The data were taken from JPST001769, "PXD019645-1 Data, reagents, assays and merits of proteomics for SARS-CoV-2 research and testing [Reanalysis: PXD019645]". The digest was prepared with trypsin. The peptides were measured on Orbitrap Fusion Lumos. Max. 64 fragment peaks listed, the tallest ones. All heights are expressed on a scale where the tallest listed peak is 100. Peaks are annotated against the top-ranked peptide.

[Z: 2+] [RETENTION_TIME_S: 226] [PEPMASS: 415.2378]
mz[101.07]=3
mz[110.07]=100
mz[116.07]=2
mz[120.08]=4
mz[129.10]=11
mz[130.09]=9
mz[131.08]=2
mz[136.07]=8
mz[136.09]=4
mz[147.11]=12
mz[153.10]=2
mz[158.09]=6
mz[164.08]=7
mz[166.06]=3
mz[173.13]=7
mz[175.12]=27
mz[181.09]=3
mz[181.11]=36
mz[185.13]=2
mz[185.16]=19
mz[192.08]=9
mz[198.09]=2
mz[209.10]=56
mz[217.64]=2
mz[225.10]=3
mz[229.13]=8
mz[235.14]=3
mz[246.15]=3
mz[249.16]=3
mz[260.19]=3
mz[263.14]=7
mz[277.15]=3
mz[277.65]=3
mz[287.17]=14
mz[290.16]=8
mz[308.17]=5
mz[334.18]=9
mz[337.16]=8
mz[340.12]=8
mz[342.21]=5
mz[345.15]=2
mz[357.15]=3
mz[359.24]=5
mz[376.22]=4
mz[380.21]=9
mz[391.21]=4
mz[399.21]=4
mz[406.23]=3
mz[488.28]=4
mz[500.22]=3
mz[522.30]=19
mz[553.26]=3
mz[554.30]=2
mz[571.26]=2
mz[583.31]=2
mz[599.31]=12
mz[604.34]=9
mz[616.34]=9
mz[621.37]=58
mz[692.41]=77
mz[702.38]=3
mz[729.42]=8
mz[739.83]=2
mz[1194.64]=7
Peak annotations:
175.12 → y1 +R
246.15 → y2 +A
359.24 → y3 +L
522.30 → y4 +Y
621.37 → y5 +V
692.41 → y6 +A
209.10 → b2 +HA
308.17 → b3 +V
158.09 → y1-NH3
229.13 → y2-NH3
342.21 → y3-NH3
604.34 → y5-NH3
290.16 → b3-H2O
181.11 → a2
406.23 → prec-H2O²⁺
185.13 → int LA
235.14 → int VY-CO
249.16 → int YL-CO
263.14 → int VY
277.15 → int YL
334.18 → int AVY
376.22 → int VYL
110.07 → imm H
136.07 → imm Y
Best candidate: HAVYLAR
Confidence: 99%
Chemical formula: C38H60N12O9
Intensity explained: 68%
Cleavages seen: 6 of 6